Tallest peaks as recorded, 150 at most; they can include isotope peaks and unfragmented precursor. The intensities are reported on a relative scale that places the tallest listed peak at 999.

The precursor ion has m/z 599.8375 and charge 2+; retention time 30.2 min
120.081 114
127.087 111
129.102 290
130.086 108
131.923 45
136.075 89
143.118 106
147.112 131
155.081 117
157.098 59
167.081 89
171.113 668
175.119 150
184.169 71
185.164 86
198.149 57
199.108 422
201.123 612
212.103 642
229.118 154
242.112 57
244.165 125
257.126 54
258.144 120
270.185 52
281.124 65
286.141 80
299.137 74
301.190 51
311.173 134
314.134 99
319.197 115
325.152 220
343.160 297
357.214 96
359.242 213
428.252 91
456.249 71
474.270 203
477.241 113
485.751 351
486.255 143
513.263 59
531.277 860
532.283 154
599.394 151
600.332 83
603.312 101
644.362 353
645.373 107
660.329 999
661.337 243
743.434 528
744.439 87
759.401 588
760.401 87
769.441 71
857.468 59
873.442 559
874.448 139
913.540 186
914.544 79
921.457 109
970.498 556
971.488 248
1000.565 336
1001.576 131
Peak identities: 147.112 = y1 +K, 319.197 = y3 +TA, 531.277 = y5 +PD, 644.362 = y6 +L, 743.434 = y7 +V, 913.540 = y9 +GI, 1000.565 = y10 +S, 199.108 = b2 +[+26.0157]-TA, 286.141 = b3 +S, 343.160 = b4 +G, 456.249 = b5 +I, 129.102 = y1-H2O, 130.086 = y1-NH3, 201.123 = y2-NH3, 301.190 = y3-H2O, 513.263 = y5-H2O, 325.152 = b4-H2O, 171.113 = a2, 258.144 = a3, 428.252 = a5, 314.134 = internal-PDT, 357.214 = internal-SGIV, 532.283 = y5 isotope, 744.439 = y7 isotope, 914.544 = y9 isotope, 1001.576 = y10 isotope
Leading candidate: [+26.0157]-TASGIVLPDTAK (fair)
Neutral mass: 1197.660 Da

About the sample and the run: Proteins were proteolysed with trypsin. How were the spectra acquired? On Q Exactive HF, using HCD.